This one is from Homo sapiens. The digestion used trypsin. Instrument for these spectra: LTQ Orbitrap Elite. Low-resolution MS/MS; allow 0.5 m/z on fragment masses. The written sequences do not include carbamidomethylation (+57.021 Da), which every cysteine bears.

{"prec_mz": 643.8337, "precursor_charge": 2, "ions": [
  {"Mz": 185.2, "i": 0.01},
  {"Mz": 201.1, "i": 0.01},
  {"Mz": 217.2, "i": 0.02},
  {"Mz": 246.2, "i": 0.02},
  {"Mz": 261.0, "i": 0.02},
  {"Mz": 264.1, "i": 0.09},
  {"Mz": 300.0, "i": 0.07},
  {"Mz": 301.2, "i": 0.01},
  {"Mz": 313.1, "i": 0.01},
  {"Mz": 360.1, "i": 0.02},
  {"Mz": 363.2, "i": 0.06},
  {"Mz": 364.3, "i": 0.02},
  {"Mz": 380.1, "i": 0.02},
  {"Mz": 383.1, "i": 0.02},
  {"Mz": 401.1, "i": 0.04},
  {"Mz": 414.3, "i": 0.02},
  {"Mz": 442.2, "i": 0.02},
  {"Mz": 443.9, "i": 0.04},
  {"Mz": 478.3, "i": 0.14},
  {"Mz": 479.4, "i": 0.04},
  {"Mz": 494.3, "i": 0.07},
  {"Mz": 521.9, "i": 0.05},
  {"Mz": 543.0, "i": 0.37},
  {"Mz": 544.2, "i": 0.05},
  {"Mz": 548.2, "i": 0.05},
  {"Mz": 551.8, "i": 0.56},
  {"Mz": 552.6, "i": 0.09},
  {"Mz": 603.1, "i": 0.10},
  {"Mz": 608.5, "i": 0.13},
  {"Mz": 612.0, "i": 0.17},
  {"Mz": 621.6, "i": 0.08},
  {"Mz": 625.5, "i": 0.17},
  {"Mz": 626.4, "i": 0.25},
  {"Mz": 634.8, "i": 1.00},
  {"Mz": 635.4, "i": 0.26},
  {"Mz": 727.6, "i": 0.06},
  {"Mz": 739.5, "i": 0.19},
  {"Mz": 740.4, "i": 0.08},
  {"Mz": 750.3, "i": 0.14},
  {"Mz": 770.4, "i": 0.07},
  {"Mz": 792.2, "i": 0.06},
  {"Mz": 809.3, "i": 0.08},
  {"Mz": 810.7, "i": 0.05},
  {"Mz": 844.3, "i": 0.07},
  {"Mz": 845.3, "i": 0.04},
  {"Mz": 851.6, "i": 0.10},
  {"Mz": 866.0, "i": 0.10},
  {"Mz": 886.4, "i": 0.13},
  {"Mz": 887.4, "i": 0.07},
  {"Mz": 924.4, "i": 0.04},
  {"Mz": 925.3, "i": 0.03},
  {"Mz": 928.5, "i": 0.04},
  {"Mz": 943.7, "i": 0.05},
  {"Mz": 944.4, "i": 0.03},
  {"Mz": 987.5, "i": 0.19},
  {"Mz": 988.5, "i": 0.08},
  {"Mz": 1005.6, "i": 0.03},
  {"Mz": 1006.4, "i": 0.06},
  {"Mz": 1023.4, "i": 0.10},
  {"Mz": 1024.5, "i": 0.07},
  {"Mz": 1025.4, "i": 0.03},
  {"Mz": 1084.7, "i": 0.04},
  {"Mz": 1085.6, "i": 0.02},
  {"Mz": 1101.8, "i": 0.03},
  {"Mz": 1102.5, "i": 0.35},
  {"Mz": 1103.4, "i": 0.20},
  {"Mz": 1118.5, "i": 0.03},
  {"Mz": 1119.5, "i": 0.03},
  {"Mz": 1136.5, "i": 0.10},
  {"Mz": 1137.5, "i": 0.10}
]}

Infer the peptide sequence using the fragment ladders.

For precursor m/z 643.8337 and charge 2+: neutral mass 1285.653 Da.

Starting from water plus a proton (19.018), the y series reads from the C-terminus:
y2 264.1: +245.1 = perhaps M + N (order unknown)
y3 363.2: +99.1 = V
y4 478.3: +115.1 = D
y5 625.5: +147.2 = F
y6 739.5: +114.0 = N
y7 886.4: +146.9 = maybe F, or M(+15.99)
y8 987.5: +101.1 = T
y9 1102.5: +115.0 = D
Step from the last y ion to MH+: 184.2 = perhaps A + L/I, or P + S (order unknown)

From the N-terminus, the b series, with one proton (1.007) as its origin:
b? 300.0: +299.0 = perhaps L/I + W (order unknown)
b? 401.1: +101.1 = T
b? 548.2: +147.1 = maybe F, or M(+15.99)
b? 809.3: +261.1 = perhaps C(+57.02) + T, or F + N, or M(+15.99) + N (order unknown)
b? 924.4: +115.1 = D
b? 1023.4: +99.0 = V
b? 1136.5: +113.1 = L/I
The whole peptide (MH+ - H2O) lies 132.1 above the last b ion, matching an open gap

So far the sequence reads [184.2 Da]DT[147.1 Da]NFDVL[132.1 Da], with masses in place of the unread parts. Each L may be isoleucine.

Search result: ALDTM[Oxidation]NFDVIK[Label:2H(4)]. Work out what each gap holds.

184.2 = AL (calculated 184.121)
147.1 = M[Oxidation] (calculated 147.035)
132.1 = K[Label:2H(4)] (calculated 132.120)
Whole peptide: calculated 1285.653 Da, measured 1285.653.

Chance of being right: 0.99
Peak identities: {"y2-H2O+": 246.2, "y2+": 264.1, "b3+": 300.0, "y3+": 363.2, "y3+ isotope": 364.3, "b4-H2O+": 383.1, "b4+": 401.1, "y7++": 443.9, "y4+": 478.3, "y4+ isotope": 479.4, "y8++": 494.3, "y9-H2O++": 543.0, "b5+": 548.2, "y9++": 551.8, "y10++": 608.5, "y5+": 625.5, "precursor-H2O++": 634.8, "y6+": 739.5, "y6+ isotope": 740.4, "b7+": 809.3, "y7+": 886.4, "y7+ isotope": 887.4, "b8+": 924.4, "b8+ isotope": 925.3, "y8+": 987.5, "y8+ isotope": 988.5, "b9-NH3+": 1006.4, "b9+": 1023.4, "b9+ isotope": 1024.5, "y9-H2O+": 1084.7, "y9-H2O+ isotope": 1085.6, "y9+": 1102.5, "y9+ isotope": 1103.4, "b10-H2O+": 1118.5, "b10+": 1136.5}